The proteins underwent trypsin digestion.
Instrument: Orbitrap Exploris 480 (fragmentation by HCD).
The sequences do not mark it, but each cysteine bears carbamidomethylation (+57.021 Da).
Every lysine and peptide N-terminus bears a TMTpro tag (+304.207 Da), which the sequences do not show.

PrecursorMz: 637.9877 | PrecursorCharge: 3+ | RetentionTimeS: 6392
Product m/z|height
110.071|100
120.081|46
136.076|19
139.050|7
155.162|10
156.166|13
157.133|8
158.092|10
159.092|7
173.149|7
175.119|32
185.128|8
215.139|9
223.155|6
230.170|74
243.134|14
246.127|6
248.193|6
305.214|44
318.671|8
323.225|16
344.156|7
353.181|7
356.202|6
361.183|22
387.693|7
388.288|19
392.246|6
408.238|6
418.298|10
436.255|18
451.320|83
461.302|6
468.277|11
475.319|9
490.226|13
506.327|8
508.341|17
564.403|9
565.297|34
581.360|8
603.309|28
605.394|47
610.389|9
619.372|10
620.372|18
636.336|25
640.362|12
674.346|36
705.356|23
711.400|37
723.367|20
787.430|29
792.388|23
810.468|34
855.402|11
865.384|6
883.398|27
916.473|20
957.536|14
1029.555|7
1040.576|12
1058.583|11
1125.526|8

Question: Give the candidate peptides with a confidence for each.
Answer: MEASCLELALEGER (confidence 0.99)

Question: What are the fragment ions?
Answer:
mz,ion
305.214,whole tag
674.346,y6
565.297,b2
175.119,y1
787.430,y7
603.309,y5
883.398,b5
636.336,b3
705.356,b4-H2O
361.183,y3
916.473,y8
723.367,b4
436.255,b1
490.226,y4
855.402,a5
158.092,y1-NH3
1125.526,b7
344.156,y3-NH3
1029.555,y9
865.384,b5-H2O
Probable second peptide in the scan: STFAVFTHLPGK, 3+, precursor 638.38. Ions: y1 451.320, y2 508.341, y3 605.394, b3 640.362, b4 711.400, b5 810.468, b6 957.536, b7 1058.583